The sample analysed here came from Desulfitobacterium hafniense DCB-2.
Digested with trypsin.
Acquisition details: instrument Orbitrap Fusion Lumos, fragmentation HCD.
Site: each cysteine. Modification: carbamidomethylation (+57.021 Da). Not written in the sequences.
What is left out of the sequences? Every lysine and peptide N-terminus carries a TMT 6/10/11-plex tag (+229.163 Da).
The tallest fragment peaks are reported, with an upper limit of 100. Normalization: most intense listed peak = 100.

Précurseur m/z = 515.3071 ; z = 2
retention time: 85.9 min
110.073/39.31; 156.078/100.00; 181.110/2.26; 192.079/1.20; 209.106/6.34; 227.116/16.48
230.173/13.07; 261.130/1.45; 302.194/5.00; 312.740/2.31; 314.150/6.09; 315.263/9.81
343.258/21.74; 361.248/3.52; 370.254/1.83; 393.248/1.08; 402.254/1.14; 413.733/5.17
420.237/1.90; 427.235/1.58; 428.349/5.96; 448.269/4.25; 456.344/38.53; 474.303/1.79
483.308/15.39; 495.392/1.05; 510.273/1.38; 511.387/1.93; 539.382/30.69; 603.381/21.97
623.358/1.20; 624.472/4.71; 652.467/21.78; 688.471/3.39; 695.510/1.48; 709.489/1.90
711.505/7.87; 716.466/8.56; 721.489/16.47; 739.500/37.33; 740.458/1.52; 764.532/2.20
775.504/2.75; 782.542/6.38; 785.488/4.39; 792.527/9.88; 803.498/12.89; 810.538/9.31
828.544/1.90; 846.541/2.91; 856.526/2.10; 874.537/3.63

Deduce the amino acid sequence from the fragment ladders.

Neutral precursor mass: 1028.600 Da, from m/z 515.3071 at charge 2+.

Series: y; read from: C-terminus; start: water plus a proton (19.018):
y1 156.078: +137.060 = H
y2 227.116: +71.038 = A
y3 314.150: +87.034 = S
y4 427.235: +113.085 = L/I
Going from the last y ion to the whole peptide (MH+): 602.37 = a gap, left open

b series read N-terminus first; origin at a proton (1.007):
b1 343.258: +342.251 = L/I with the terminal +229.16
b2 456.344: +113.086 = L/I
b3 603.381: +147.037 = M(+15.99)
b4 716.466: +113.085 = L/I
b5 803.498: +87.032 = S
b6 874.537: +71.039 = A
From the final b ion to the full peptide (MH+, water subtracted): 137.06 = H

The matched peptide is LLM(+15.99)LSAH, calculated mass 1028.589 Da. These steps cannot tell L from I.

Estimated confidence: very high
Identified fragments: imm H 110.073; y1 156.078; y2-H2O 209.106; y2 227.116; cleaved tag 230.173; int LM(+15.99) 261.130; y3 314.150; a1 315.263; b1 343.258; y4 427.235; a2 428.349; b2 456.344; parent-CH4SO++ 483.308; y5-CH4SO 510.273; b3-CH4SO 539.382; b3 603.381; y6-CH4SO 623.358; b4-CH4SO 652.467; a4 688.471; b4 716.466; b5-CH4SO 739.500; a5 775.504; b5-H2O 785.488; b5 803.498; b6-CH4SO 810.538; a6 846.541; b6-H2O 856.526; b6 874.537